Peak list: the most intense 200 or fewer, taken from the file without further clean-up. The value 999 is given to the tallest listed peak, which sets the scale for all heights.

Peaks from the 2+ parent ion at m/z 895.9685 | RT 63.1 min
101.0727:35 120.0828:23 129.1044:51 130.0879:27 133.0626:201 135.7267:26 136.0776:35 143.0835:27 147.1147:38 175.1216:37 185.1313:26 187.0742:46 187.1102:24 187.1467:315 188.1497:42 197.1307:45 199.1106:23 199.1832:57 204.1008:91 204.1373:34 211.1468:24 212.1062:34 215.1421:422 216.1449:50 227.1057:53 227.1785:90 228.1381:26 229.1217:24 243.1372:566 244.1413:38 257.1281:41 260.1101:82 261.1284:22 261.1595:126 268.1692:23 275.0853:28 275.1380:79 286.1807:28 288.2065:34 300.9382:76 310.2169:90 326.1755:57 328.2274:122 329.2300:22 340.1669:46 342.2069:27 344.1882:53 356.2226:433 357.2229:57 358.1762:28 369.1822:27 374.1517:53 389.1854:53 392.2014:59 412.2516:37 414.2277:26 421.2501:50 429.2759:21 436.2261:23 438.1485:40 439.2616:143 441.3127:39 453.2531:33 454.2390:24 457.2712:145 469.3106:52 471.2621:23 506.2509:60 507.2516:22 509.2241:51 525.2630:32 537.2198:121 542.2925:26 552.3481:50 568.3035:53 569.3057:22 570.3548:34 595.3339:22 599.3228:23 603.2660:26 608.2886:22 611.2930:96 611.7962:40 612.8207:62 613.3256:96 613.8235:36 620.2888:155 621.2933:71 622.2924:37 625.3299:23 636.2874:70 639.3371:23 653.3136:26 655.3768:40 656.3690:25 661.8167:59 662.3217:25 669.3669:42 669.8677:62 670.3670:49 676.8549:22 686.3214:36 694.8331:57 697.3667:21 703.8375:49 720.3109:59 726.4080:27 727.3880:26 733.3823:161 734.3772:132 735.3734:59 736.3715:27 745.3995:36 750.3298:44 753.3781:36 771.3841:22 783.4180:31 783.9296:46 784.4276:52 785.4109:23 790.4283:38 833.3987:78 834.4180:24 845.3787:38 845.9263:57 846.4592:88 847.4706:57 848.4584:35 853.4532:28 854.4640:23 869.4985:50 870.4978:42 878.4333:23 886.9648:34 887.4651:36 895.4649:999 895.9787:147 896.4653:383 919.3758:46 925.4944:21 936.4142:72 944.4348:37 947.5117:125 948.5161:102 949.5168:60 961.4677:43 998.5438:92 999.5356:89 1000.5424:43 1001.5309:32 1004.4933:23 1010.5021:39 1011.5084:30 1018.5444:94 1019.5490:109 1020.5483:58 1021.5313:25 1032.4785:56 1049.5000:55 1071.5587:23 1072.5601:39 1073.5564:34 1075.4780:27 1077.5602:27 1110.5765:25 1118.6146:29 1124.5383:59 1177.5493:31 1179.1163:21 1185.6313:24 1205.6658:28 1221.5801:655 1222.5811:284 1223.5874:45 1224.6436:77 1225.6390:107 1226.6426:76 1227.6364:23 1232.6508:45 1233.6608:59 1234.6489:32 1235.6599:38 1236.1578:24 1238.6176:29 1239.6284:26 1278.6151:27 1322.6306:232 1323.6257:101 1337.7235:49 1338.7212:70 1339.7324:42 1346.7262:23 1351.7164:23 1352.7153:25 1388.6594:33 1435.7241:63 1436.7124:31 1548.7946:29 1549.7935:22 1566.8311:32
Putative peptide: IELLTPYQIN[Ammonia-loss]MDMVK
Conf.: moderate
Measured neutral mass: 1789.922 Da
Fragment matches: y1 = 147.11 | y6 = 720.31 | y7 = 833.40 | y8 = 961.47 | y10 = 1221.58 | y10 2+ = 611.29 | y11 = 1322.63 | y11 2+ = 661.82 | y12 = 1435.72 | y13 = 1548.79 | b2 = 243.14 | b3 = 356.22 | b4 = 469.31 | b5 = 570.35 | y1-H2O = 129.10 | y1-NH3 = 130.09 | y8-NH3 = 944.43 | b5-H2O = 552.35 | a2 = 215.14 | a3 = 328.23 | a4 = 441.31 | prec-H2O 2+ = 886.96 | PYQ internal = 389.19 | ELLT internal = 457.27 | imm Q = 101.07 | imm Y = 136.08 | a2 isotope = 216.14 | b2 isotope = 244.14 | a3 isotope = 329.23 | b3 isotope = 357.22 | y10 2+ isotope = 611.80 | y11 2+ isotope = 662.32 | prec-H2O 2+ isotope = 887.47 | y10 isotope = 1222.58 | y10 2nd isotope = 1223.59 | y11 isotope = 1323.63 | y13 isotope = 1549.79

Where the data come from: Sample conditions: material: bacterial cells; medium: meat simulation medium; time: exponential growth phase. The proteins had been digested by trypsin. The mass spectrometer used was Q Exactive HF-X, with HCD as the fragmentation method.